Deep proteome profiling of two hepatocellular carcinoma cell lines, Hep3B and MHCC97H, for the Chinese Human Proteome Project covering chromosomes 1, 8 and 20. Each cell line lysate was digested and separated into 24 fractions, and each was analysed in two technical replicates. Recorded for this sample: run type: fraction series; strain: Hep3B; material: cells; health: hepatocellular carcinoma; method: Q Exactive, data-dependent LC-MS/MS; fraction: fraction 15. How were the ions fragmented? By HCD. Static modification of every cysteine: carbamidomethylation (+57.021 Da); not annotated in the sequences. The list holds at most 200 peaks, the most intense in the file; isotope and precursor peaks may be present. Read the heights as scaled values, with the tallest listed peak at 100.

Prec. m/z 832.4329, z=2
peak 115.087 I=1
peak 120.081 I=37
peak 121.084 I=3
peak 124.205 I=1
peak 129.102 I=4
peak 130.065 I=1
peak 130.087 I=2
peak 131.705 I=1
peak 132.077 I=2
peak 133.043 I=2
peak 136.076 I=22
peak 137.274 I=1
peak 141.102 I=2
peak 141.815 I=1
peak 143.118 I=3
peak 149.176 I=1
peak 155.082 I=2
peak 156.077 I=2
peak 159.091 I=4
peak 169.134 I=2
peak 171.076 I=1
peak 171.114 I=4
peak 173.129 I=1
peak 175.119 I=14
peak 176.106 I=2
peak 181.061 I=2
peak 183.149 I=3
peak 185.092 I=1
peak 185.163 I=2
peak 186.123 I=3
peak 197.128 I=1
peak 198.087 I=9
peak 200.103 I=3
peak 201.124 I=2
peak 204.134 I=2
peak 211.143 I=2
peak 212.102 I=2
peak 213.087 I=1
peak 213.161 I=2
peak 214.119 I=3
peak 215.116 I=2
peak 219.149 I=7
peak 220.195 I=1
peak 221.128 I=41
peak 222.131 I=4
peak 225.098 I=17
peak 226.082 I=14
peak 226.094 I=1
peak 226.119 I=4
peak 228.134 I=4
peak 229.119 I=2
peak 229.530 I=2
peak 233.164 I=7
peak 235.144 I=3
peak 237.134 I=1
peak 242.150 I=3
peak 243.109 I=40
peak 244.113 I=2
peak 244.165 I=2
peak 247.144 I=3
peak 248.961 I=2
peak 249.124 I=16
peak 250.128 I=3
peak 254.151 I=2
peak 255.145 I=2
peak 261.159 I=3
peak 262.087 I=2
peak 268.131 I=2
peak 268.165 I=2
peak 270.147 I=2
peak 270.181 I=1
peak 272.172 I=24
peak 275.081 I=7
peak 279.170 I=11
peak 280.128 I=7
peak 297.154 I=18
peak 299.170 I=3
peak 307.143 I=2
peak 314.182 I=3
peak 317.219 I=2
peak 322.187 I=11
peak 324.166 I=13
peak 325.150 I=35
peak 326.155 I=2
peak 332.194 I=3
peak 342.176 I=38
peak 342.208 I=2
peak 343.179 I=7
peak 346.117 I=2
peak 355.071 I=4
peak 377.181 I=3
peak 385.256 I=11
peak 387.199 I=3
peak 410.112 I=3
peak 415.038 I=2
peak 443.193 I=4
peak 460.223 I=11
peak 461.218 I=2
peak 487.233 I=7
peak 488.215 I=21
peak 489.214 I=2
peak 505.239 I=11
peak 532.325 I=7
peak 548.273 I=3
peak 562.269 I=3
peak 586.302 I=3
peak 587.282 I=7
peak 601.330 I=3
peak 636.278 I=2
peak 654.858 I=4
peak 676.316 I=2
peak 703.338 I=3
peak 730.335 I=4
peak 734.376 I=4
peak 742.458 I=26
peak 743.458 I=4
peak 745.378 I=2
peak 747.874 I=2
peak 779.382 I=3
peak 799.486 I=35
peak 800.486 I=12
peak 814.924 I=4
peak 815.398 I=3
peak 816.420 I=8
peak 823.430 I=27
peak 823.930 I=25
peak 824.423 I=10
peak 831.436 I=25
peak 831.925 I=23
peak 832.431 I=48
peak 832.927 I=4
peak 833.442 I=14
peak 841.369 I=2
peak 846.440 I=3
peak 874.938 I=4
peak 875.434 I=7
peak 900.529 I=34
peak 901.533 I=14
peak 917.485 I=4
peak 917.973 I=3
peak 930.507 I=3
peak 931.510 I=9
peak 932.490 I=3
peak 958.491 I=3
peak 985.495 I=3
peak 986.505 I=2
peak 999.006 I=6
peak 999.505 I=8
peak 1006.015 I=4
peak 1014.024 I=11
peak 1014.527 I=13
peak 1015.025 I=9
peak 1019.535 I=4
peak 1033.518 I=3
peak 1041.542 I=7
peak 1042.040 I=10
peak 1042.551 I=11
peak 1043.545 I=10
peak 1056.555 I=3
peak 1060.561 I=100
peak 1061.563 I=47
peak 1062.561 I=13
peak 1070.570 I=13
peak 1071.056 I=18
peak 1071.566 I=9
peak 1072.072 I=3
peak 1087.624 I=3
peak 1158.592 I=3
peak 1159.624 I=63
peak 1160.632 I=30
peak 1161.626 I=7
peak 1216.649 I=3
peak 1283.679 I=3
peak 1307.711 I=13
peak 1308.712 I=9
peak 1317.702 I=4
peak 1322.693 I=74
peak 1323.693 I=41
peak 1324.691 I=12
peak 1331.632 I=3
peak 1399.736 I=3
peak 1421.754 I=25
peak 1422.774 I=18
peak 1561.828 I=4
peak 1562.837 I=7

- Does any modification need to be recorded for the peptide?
  None.

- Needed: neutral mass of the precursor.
  1662.851 Da, calculated as (m/z − 1.00728) × 2.

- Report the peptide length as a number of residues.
  14 residues long.

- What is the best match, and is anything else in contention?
  QNVYVCTGPLFLPR
Chance of being right: 0.99

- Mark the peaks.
  imm(F) at 120.081, imm(F) M+1 at 121.084, imm(C(cam)) at 133.043, imm(Y) at 136.076, internal-GP at 155.082, y1 at 175.119, internal-PL-28 at 183.149, internal-NV-28 at 186.123, internal-PL at 211.143, internal-NV at 214.119, a2 at 215.116, b2-18 at 225.098, b2-17 at 226.082, internal-LF-28 at 233.164, b2 at 243.109, b2 M+1 at 244.113, y2-17 at 255.145, internal-LF at 261.159, internal-CT at 262.087, internal-GPL at 268.165, y2 at 272.172, a3 at 314.182, b3-18 at 324.166, b3-17 at 325.150, b3-17 M+1 at 326.155, b3 at 342.176, b3 M+1 at 343.179, internal-NVY at 377.181, y3 at 385.256, b4-18 at 487.233, b4-17 at 488.215, b4-17 M+1 at 489.214, b4 at 505.239, y4 at 532.325, b5-18 at 586.302, b5-17 at 587.282, y6 at 742.458, y6 M+1 at 743.458, y7 at 799.486, y7 M+1 at 800.486, parent-18(2+) at 823.430, parent-18(2+) M+1 at 823.930, parent(2+) at 832.431, parent(2+) M+1 at 832.927, y8 at 900.529, y8 M+1 at 901.533, y9 at 1060.561, y9 M+1 at 1061.563, y9 M+2 at 1062.561, y10 at 1159.624, y10 M+1 at 1160.632, y10 M+2 at 1161.626, y11 at 1322.693, y11 M+1 at 1323.693, y11 M+2 at 1324.691, y12 at 1421.754

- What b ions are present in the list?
  b2, b3 and b4.

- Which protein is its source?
  Endonuclease G, mitochondrial (ENDOG, Q14249), residues 191 to 204.